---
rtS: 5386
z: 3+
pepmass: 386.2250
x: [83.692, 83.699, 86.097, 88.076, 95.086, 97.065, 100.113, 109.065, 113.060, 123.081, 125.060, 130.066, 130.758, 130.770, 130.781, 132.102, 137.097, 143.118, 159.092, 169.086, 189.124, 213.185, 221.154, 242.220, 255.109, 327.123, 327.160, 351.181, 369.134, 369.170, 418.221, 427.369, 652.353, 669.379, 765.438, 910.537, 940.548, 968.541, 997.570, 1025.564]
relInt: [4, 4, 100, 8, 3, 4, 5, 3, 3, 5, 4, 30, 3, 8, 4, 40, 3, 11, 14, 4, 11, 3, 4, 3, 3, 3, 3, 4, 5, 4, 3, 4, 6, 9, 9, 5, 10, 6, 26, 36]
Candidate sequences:
  DRQIRLWGL (confidence 90%)
Mods: none; Elemental formula: C52H85N17O13; Calculated mass: 1155.6513 Da; Error: +1.6 ppm; Bond coverage: 3 of 8; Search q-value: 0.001; Organism: Homo sapiens; Neutral mass: 1155.653 Da; Order not fixed by the main ion series: D1-R5, L6-W7
Annotated peaks:
  86.097 imm. L/I
  132.102 y1
  159.092 imm. W
  189.124 y2
  255.109 b2-NH3
  652.353 b5-NH3
  669.379 b5
  765.438 b6-NH3
  940.548 a7
  968.541 b7
  997.570 a8
  1025.564 b8

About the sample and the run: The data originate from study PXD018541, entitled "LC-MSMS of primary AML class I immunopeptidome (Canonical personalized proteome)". This sample is of Homo sapiens origin. Sample details: material: leukemic blasts; clinical group: acute myeloid leukemia; extract: MHC class I peptides. The peptides were analyzed without enzymatic digestion. The data come from Q Exactive HF.